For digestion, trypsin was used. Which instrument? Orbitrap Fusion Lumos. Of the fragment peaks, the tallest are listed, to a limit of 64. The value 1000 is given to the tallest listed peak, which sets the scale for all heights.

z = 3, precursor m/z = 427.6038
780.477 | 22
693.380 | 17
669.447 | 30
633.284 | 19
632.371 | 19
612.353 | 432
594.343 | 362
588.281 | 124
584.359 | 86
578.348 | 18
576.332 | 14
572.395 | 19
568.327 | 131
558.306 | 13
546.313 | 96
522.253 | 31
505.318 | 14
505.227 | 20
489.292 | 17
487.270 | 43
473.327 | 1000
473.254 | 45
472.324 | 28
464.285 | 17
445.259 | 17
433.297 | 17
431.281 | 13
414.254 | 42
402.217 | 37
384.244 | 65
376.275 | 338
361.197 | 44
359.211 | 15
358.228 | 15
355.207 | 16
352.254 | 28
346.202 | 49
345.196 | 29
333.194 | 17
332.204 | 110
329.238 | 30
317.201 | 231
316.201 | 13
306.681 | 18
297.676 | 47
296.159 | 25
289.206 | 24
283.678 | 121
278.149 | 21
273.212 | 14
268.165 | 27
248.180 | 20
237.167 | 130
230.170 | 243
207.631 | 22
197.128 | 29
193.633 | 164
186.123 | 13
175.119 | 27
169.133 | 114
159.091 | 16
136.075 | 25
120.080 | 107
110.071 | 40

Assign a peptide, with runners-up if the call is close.
[TMT6plex]-SPPTPVPK[TMT6plex] (0.99)

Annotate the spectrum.
int PV-CO (169.13), int PV (197.13), intact tag (230.17), y2^2+ (237.17), int PPT-H2O (278.15), a1 (289.21), int PPT (296.16), b1 (317.20), y1 (376.28), b2 (414.25), y2 (473.33), y3 (572.40), a4 (584.36), b4-H2O (594.34), b4 (612.35), y4 (669.45)

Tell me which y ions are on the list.
y1, y2, y3 and y4.

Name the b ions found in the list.
b1, b2 and b4.

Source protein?
Microtubule-associated protein (MAP4, A0ABI8AQJ9), residues 1932 to 1939.

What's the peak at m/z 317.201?
Ion b1 is the peak at m/z 317.201: the first residue (S), charge 1+.